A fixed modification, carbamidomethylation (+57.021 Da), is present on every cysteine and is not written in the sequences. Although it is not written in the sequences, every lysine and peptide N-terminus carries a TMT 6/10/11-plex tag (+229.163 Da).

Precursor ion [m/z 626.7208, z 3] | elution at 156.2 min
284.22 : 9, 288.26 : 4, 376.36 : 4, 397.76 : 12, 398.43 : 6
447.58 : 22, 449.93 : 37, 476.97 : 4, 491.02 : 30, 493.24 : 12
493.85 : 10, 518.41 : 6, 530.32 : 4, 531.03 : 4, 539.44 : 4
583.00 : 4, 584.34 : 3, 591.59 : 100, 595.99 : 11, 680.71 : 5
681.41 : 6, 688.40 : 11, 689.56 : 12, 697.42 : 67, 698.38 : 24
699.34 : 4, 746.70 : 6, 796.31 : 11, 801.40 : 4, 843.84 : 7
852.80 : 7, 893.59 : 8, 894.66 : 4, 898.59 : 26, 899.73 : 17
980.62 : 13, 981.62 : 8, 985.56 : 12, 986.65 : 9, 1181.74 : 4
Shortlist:
1. AVPSLPVSPLGIMVIR, probability 99%
PTMs: only the fixed ones
Chemical formula: C84[13C]4H153N20[15N]O21S
Mass error: +1.6 ppm
Share of listed intensity explained: 87%
Bond coverage: 11 of 15
Species: Paratrimastix pyriformis
Measured neutral mass: 1877.141 Da
Annotation:
y2+ +IR: 288.26
y4+ +MV: 518.41
y6+ +GI: 688.40
y7+ +L: 801.40
y8+ +P: 898.59
y8++: 449.93
y9+ +S: 985.56
y9++: 493.24
y11+ +PV: 1181.74
y11++: 591.59
b4+: 584.34
b5+ +L: 697.42
b6++ +P: 397.76
b7+ +V: 893.59
b7++: 447.58
b8+ +S: 980.62
b8++: 491.02
b9++ +P: 539.44
b10++ +L: 595.99
b12++ +GI: 681.41
b13++ +M: 746.70
b14++ +V: 796.31
b15++ +I: 852.80
b9-H2O++: 530.32
b5+ iso1: 698.38
b7+ iso1: 894.66
y8+ iso1: 899.73
b8+ iso1: 981.62
y9+ iso1: 986.65

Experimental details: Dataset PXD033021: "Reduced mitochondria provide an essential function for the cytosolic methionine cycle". Organism of origin: Paratrimastix pyriformis. Recorded for this sample: material: cells; tmt channels: differential centrifugation subcellular fractions (LOPIT). Digestion was done with trypsin. For these measurements the instrument was Orbitrap Fusion and fragmentation was done by CID. The fragment scans are low resolution (about ±0.5 m/z).